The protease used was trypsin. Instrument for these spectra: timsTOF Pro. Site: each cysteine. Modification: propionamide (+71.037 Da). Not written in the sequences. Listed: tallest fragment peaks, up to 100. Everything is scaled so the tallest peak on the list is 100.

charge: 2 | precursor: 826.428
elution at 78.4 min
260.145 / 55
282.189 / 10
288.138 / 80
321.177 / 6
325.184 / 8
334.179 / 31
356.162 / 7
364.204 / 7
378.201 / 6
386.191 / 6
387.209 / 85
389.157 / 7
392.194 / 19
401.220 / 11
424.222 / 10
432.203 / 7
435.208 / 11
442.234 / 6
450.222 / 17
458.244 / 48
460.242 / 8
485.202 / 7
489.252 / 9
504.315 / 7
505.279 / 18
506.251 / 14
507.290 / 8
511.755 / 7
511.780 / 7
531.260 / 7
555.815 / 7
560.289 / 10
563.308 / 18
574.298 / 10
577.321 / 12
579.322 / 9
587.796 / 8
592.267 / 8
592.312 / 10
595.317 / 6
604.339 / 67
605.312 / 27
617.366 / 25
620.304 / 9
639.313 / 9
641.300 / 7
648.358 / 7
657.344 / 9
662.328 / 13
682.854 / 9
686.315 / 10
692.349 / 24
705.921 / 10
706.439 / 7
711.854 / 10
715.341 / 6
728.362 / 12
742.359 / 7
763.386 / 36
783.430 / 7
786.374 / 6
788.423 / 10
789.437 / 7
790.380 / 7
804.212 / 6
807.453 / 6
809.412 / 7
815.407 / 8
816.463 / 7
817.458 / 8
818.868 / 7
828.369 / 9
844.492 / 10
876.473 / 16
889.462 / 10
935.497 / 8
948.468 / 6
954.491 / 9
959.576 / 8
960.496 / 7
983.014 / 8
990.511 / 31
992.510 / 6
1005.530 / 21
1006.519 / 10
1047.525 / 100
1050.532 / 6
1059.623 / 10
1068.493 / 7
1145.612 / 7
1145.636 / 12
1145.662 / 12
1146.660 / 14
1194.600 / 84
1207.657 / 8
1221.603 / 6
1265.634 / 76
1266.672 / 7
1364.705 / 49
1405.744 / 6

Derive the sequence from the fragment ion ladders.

A precursor at m/z 826.428 with charge 2+ means a neutral mass of 1650.841 Da.

Beginning at water plus a proton (19.018), read the y ions from the C-terminus:
y 321.177: +302.159 = a gap that fits C(+71.04) + K (order open)
y 450.222: +129.045 = E
y 563.308: +113.086 = L/I
y 692.349: +129.041 = E
y 763.386: +71.037 = A
y 876.473: +113.087 = L/I
y 990.511: +114.038 = N
y 1047.525: +57.014 = G
y 1194.600: +147.075 = F
y 1265.634: +71.034 = A
y 1364.705: +99.071 = V
What remains between the final y ion and the whole peptide (MH+)? 287.14 = a gap that fits C(+71.04) + L/I, or M + R, or T + W (order open)

With a proton (1.007) as the starting point, the b ladder from the N-terminus reads:
b2 288.138: +287.131 = a gap that fits C(+71.04) + L/I, or M + R, or T + W (order open)
b3 387.209: +99.071 = V
b4 458.244: +71.035 = A
b5 605.312: +147.068 = F
b6 662.328: +57.016 = G
b8 889.462: +227.134 = a gap that fits A + R, or L/I + N, or Q + V (order open)
b9 960.496: +71.034 = A

That gives [gap 287.131]VAFGNLAELE[gap 302.159]; these steps do not settle the rest. Each L may be isoleucine.

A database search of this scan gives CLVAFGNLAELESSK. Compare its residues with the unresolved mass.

- C(+71.04)L: calculated 287.130, observed 287.131
- SSK: calculated 302.159, observed 302.159
The whole peptide comes to 1650.829 Da, against 1650.841 measured.

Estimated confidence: 99%
Interpreted peaks:
260.145 a2
288.138 b2
321.177 y3
387.209 b3
432.203 y4-H2O
450.222 y4
458.244 b4
563.308 y5
577.321 a5
605.312 b5
662.328 b6
682.854 y13++
692.349 y6
763.386 y7
876.473 y8
889.462 b8
960.496 b9
990.511 y9
1047.525 y10
1194.600 y11
1265.634 y12
1364.705 y13